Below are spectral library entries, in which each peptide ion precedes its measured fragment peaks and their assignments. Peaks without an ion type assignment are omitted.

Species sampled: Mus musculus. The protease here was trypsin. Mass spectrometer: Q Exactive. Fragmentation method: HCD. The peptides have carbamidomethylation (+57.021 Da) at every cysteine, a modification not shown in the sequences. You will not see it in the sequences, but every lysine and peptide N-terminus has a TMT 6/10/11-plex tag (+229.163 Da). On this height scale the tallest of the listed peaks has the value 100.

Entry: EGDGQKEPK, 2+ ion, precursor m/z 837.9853
	230.171 | 95 "tag ion"
	331.220 | 17 "a1"
	359.213 | 13 "b1"
	376.276 | 11 "y1"
	473.329 | 100 "y2"
	531.262 | 62 "b3"
	572.859 | 37 "y6^2"
	573.361 | 46 "y6^2+i"
	658.880 | 11 "y8^2"
	672.387 | 12 "int(GQKE)"
	828.979 | 11 "precursor-18^2"
	1144.704 | 12 "y6"
	1145.712 | 13 "y6+i"
	1202.638 | 19 "b7"
Estimated confidence: high

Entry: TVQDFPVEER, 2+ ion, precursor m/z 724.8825
	112.087 | 6 "imm. R-17"
	120.081 | 19 "imm. F"
	158.093 | 18 "y1-17"
	169.134 | 12 "int(PV-28)"
	175.119 | 60 "y1"
	197.129 | 11 "int(PV)"
	230.171 | 56 "tag ion"
	287.136 | 8 "y2-17"
	303.223 | 17 "a1"
	304.162 | 59 "y2"
	326.171 | 8 "int(PVE)"
	331.218 | 33 "b1"
	402.292 | 9 "a2"
	430.286 | 19 "b2"
	558.345 | 16 "b3"
	612.301 | 5 "y5-17"
	629.324 | 12 "y5"
	673.372 | 100 "b4"
	759.375 | 5 "y6-17"
	776.395 | 68 "y6"
	820.440 | 27 "b5"
	1016.559 | 5 "b7"
	1118.550 | 5 "y9"
Estimated confidence: very high

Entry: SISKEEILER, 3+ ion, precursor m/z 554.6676
	102.055 | 12 "imm. E"
	112.087 | 10 "imm. R-17"
	158.093 | 18 "y1-17"
	175.119 | 100 "y1"
	230.171 | 71 "tag ion"
	317.202 | 20 "b1"
	400.219 | 10 "y3-17"
	430.287 | 13 "b2"
	437.792 | 11 "b4^2"
	502.314 | 29 "b5^2"
	530.331 | 19 "y4"
	566.835 | 85 "b6^2"
	616.856 | 10 "y8^2"
	623.378 | 28 "b7^2"
	659.373 | 10 "y5"
	679.918 | 11 "b8^2"
Estimated confidence: very high